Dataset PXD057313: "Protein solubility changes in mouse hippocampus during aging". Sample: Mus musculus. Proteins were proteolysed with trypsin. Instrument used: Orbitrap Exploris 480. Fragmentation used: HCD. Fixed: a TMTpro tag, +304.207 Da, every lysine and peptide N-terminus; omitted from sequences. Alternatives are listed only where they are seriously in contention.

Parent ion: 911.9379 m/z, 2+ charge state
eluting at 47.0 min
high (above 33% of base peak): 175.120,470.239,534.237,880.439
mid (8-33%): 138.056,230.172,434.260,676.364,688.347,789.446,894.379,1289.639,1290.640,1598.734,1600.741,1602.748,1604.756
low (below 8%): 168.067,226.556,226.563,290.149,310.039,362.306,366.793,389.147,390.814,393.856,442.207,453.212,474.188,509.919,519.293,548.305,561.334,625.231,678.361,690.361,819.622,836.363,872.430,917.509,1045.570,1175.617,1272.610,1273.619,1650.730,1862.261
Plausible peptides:
  ENQLQQEDPM[Oxidation]DR (confident)
Mods: oxidation on M10
Elemental formula: C67[13C]7H120N20[15N]2O29S
Mass error: +6.8 ppm
Matched intensity: 45%
Bonds covered: 9 of 11
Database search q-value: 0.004
Measured neutral mass: 1821.861 Da
Order not fixed by the main ion series: E7-D8, P9-M10
Peak labels:
* 175.120 = y1
* 290.149 = y2
* 434.260 = b1
* 470.239 = y4-CH4SO
* 534.237 = y4
* 548.305 = b2
* 676.364 = b3
* 789.446 = b4
* 917.509 = b5
* 1045.570 = b6
* 1272.610 = b8-NH3
* 1273.619 = b8-NH3 isotope
* 1289.639 = b8